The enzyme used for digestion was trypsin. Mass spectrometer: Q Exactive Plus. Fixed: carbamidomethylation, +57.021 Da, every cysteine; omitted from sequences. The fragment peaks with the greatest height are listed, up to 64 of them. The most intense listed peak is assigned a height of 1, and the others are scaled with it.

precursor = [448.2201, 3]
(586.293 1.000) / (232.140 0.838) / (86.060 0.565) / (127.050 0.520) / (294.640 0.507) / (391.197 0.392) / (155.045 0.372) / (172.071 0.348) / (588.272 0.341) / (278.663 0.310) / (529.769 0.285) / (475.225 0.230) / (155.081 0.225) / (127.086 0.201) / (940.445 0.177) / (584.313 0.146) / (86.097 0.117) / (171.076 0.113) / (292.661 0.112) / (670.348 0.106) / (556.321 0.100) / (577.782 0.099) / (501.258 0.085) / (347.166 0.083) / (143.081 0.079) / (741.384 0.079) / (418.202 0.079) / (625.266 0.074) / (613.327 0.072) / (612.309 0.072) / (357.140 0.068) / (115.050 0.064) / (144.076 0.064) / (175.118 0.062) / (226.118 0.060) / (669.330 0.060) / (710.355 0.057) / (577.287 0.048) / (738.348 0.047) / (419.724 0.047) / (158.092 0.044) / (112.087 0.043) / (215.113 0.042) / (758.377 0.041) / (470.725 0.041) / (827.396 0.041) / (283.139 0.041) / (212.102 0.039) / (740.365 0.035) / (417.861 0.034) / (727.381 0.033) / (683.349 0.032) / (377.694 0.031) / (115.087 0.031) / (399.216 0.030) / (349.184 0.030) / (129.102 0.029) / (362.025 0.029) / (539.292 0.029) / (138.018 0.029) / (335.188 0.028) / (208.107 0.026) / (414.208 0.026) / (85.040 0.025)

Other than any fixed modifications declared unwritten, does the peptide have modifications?
Yes, as follows: oxidation on P3 and oxidation on P9.

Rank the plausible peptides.
GNP[Oxidation]GSRGLP[Oxidation]GADGR
Match probability: 0.90

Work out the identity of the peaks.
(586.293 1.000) y12++ / (232.140 0.838) y2 / (86.060 0.565) unknown / (127.050 0.520) unknown / (294.640 0.507) y6++ / (391.197 0.392) y12+++ / (155.045 0.372) b2-NH3 / (172.071 0.348) b2 / (588.272 0.341) y6 / (278.663 0.310) unknown / (529.769 0.285) y11++ / (475.225 0.230) y5 / (155.081 0.225) unknown / (127.086 0.201) unknown / (940.445 0.177) unknown / (584.313 0.146) internal P[Oxidation]GSRGL / (86.097 0.117) imm. L/I / (171.076 0.113) internal P[Oxidation]G / (292.661 0.112) unknown / (670.348 0.106) unknown / (556.321 0.100) unknown / (577.782 0.099) y12-NH3++ / (501.258 0.085) y10++ / (347.166 0.083) y3 / (143.081 0.079) internal P[Oxidation]G-CO / (741.384 0.079) unknown / (418.202 0.079) y4 / (625.266 0.074) b7-NH3 / (613.327 0.072) unknown / (612.309 0.072) unknown / (357.140 0.068) internal P[Oxidation]GAD / (115.050 0.064) unknown / (144.076 0.064) a2 / (175.118 0.062) y1 / (226.118 0.060) unknown / (669.330 0.060) unknown / (710.355 0.057) unknown / (577.287 0.048) y12-H2O++ / (738.348 0.047) b8-NH3 / (419.724 0.047) unknown / (158.092 0.044) y1-NH3 / (112.087 0.043) imm. R-NH3 / (215.113 0.042) y2-NH3 / (758.377 0.041) y8 / (470.725 0.041) unknown / (827.396 0.041) unknown / (283.139 0.041) unknown / (212.102 0.039) unknown / (740.365 0.035) y8-H2O / (417.861 0.034) unknown / (727.381 0.033) unknown / (683.349 0.032) y7-H2O / (377.694 0.031) unknown / (115.087 0.031) unknown / (399.216 0.030) unknown / (349.184 0.030) unknown / (129.102 0.029) unknown / (362.025 0.029) unknown / (539.292 0.029) unknown / (138.018 0.029) unknown / (335.188 0.028) unknown / (208.107 0.026) unknown / (414.208 0.026) internal P[Oxidation]GSR / (85.040 0.025) unknown